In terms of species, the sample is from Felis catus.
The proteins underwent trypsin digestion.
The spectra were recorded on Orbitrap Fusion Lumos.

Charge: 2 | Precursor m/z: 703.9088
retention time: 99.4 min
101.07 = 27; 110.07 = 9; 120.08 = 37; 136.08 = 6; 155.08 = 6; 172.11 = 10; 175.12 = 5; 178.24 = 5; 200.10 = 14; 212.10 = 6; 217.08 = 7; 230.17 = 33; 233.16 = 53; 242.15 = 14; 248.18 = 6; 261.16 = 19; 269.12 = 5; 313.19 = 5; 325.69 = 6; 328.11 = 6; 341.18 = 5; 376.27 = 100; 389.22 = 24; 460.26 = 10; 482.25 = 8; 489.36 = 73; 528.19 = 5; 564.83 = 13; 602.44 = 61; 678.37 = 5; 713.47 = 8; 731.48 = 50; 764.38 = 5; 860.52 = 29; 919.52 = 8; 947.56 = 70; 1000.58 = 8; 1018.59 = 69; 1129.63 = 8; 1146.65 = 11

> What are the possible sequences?
  FLQASEELLK[TMT6plex] - 99%

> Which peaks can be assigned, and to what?
immonium Q = 101.07, immonium F = 120.08, int. QA-CO = 172.11, int. QA = 200.10, int. SE = 217.08, tag ion = 230.17, a2 = 233.16, int. LQ = 242.15, b2 = 261.16, int. LQA = 313.19, y1 = 376.27, b3 = 389.22, b4 = 460.26, y2 = 489.36, y8-H2O^2+ = 564.83, y3 = 602.44, y4-H2O = 713.47, y4 = 731.48, y5 = 860.52, y6 = 947.56, y7-H2O = 1000.58, y7 = 1018.59, y8-NH3 = 1129.63, y8 = 1146.65

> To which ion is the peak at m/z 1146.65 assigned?
The ion observed at m/z 1146.65 is y8. It represents the last 8 residues (QASEELLK), charge 1+.

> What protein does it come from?
Nucleoside diphosphate kinase (NME2, A0ABI7Y4P9), residues 40 to 49.

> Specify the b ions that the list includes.
b2, b3 and b4.

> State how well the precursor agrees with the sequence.
Calculated m/z 703.9083 implies an error of +0.8 ppm.